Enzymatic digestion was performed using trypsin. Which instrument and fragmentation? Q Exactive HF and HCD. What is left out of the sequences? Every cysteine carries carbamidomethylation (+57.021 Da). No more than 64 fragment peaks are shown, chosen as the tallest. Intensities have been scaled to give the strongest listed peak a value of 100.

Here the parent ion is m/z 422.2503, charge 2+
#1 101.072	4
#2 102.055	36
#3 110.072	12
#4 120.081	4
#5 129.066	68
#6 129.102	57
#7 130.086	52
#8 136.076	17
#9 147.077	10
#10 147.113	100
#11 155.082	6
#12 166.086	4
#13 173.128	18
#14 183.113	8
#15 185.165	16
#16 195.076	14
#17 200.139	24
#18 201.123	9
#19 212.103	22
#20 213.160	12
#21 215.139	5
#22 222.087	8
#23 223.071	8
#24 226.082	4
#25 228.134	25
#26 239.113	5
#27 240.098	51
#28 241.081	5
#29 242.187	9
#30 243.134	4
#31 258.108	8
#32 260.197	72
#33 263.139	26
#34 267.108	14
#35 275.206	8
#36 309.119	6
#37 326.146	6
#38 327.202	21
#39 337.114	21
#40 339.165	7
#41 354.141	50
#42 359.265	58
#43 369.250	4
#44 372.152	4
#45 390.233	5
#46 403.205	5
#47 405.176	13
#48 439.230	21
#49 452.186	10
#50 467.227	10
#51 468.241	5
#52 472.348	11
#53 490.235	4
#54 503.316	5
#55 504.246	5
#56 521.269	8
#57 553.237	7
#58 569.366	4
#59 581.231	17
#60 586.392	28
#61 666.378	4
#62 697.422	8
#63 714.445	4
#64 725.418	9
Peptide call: EQNIVLK (almost certain, 99%)
Formula: C37H66N10O12; Error: -0.1 ppm; Share of listed intensity explained: 61%; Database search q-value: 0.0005; Measured neutral mass: 842.486 Da; Residues the ladder does not order: none
Fragment matches:
147.113  y1 +K
260.197  y2 +L
359.265  y3 +V
472.348  y4 +I
586.392  y5 +N
714.445  y6 +Q
258.108  b2 +EQ
372.152  b3 +N
129.102  y1-H2O
130.086  y1-NH3
242.187  y2-H2O
569.366  y5-NH3
697.422  y6-NH3
240.098  b2-H2O
241.081  b2-NH3
354.141  b3-H2O
467.227  b4-H2O
102.055  a1
185.165  internal IV-CO
200.139  internal NI-CO
213.160  internal IV
228.134  internal NI
327.202  internal NIV
101.072  imm Q